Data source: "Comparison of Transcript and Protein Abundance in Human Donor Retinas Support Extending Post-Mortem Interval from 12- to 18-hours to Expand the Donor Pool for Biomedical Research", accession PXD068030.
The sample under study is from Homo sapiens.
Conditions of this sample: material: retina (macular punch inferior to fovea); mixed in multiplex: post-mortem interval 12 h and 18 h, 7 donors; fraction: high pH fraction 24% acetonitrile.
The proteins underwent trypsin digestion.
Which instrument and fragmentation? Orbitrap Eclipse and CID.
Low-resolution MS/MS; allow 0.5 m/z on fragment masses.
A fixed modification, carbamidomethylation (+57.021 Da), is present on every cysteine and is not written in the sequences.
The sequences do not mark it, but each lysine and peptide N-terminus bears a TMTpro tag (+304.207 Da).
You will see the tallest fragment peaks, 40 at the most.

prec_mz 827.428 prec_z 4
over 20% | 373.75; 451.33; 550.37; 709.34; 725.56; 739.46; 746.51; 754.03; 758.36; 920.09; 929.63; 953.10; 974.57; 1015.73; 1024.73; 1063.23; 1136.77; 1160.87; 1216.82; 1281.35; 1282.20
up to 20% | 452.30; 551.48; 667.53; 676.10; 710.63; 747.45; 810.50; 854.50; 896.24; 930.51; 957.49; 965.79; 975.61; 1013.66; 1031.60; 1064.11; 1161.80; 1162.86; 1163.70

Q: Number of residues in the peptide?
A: 27 residues in total.

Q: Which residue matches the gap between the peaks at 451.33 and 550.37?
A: Spacing 99.04 -> valine (V), residue mass 99.07.

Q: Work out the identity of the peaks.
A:
| m/z | ion |
|---|---|
| 451.33 | y_1 |
| 550.37 | y_2 |
| 746.51 | y_4 |
| 373.75 | y_4++ |
| 725.56 | y_10++ |
| 974.57 | b_7 |
| 1031.60 | b_8 |
| 667.53 | b_11++ |
| 739.46 | b_13++ |
| 929.63 | b_17++ |
| 1013.66 | b_19++ |
| 1063.23 | b_20++ |
| 1136.77 | b_21++ |
| 1216.82 | b_22++ |
| 1281.35 | b_23++ |
| 957.49 | b_7-NH3 |
| 452.30 | y_1 isotope |
| 551.48 | y_2 isotope |
| 747.45 | y_4 isotope |
| 975.61 | b_7 isotope |

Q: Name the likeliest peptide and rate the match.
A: SRPNASGGAACSGPGPEPAVFCEPVVK (near certain, 99%)